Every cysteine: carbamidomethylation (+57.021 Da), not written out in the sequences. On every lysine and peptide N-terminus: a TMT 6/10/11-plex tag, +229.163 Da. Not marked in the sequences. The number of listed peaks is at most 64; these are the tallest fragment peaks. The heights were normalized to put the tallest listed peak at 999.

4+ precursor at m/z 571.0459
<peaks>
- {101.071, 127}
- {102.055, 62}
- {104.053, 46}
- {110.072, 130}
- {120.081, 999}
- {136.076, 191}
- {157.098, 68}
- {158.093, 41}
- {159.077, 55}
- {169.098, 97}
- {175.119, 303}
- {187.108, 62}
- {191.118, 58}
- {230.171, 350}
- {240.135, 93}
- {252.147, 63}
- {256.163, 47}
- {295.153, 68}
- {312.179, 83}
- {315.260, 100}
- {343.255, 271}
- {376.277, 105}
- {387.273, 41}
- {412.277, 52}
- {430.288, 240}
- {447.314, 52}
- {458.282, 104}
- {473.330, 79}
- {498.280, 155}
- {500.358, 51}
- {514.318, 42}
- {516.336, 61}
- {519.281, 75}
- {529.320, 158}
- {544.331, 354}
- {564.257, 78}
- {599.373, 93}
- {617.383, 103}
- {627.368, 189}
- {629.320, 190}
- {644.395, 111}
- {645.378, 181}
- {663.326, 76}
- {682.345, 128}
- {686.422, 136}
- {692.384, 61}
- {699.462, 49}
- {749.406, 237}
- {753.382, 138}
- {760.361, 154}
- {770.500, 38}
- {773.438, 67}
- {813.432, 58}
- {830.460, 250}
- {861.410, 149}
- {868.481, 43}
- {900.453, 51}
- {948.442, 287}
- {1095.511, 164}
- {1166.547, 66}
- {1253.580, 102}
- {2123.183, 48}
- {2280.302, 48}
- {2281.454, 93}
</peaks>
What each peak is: y1 175.119, y2 312.179, y4 498.280, y5 629.320, y6 760.361, y7 861.410, y8 948.442, y9 1095.511, y10 1166.547, y11 1253.580, b1 343.255, b2 430.288, b3 544.331, b4 645.378, b5 773.438, b6 830.460, y1-NH3 158.093, y2-NH3 295.153, b2-H2O 412.277, b4-H2O 627.368, b6-NH3 813.432, a1 315.260, a3 516.336, a4 617.383, GV internal 157.098, SA internal 159.077, VS-H2O internal 169.098, VS internal 187.108, Imm-Q 101.071, Imm-M 104.053, Imm-H 110.072, Imm-F 120.081, cleaved tag 230.171
Ranked matches: {"LSNTQGVVSAFSTMMSVHR": 0.99}
PTMs: only the fixed ones
Share of listed intensity explained: 68%
Backbone bonds with an ion: 16 of 18
Residues whose order the peaks leave open: S16-V17

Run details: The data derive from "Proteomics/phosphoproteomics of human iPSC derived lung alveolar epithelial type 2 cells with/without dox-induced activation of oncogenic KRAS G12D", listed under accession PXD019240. The sample was sourced from Homo sapiens. The sample: strain: iPSC line with NKX2-1 GFP and SFTPC tdTomato reporters; material: iPSC-derived alveolar epithelial type 2 cells; genotype: doxycycline-inducible KRAS G12D in AAVS1; extract: whole proteome; tmt mix: doxycycline vs vehicle. The digesting enzyme was trypsin. Instrument | Q Exactive HF-X. These are deconvoluted peaks, so an ion of higher charge, the precursor included, can appear at its 1+ m/z.